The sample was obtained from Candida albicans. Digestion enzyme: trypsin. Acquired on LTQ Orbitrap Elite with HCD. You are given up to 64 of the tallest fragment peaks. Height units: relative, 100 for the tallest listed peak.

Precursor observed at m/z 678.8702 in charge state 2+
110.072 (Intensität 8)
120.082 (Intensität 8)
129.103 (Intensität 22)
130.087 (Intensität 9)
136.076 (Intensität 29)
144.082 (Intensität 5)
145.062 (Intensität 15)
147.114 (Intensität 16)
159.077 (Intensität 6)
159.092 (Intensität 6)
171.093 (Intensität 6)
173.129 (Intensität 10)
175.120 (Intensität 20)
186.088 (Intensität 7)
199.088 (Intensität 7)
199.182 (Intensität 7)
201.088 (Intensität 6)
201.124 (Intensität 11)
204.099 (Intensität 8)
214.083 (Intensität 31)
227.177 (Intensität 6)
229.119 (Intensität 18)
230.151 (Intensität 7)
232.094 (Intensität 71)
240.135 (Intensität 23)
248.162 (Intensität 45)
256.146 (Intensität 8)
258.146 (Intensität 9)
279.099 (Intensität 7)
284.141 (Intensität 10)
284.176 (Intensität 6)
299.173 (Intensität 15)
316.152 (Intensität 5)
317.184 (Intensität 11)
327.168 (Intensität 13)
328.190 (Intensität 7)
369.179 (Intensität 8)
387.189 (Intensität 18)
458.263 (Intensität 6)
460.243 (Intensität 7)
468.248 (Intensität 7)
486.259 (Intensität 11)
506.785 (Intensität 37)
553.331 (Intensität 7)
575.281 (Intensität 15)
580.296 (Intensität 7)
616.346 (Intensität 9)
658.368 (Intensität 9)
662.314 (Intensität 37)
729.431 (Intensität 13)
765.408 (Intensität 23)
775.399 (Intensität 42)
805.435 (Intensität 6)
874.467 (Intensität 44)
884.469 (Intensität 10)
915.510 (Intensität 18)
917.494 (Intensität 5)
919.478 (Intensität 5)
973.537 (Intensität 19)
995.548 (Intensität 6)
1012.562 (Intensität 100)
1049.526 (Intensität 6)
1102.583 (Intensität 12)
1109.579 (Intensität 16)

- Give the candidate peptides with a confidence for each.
  SGSLPWLRPDTK - confident

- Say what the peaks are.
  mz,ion
129.103,y1-H2O
130.087,y1-NH3
145.062,b2
147.114,y1
159.092,imm W
173.129,int(SL-CO)
201.124,int(SL)
204.099,a3
214.083,b3-H2O
230.151,y2-H2O
232.094,b3
240.135,int(GSL-H2O)
248.162,y2
256.146,int(PW-CO)
258.146,int(GSL)
284.141,int(PW)
327.168,b4-H2O
458.263,y7(2+)
460.243,y4
506.785,y8(2+)
553.331,int(PWLR)
616.346,y5
729.431,y6
765.408,int(PWLRPD)
915.510,y7
1012.562,y8
1109.579,b10

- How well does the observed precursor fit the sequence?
  The expected m/z is 678.8672, making the error +4.5 ppm.

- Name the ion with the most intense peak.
  The peak at m/z 1012.562 comes from y8, that is, the last 8 residues (PWLRPDTK), charge 1+.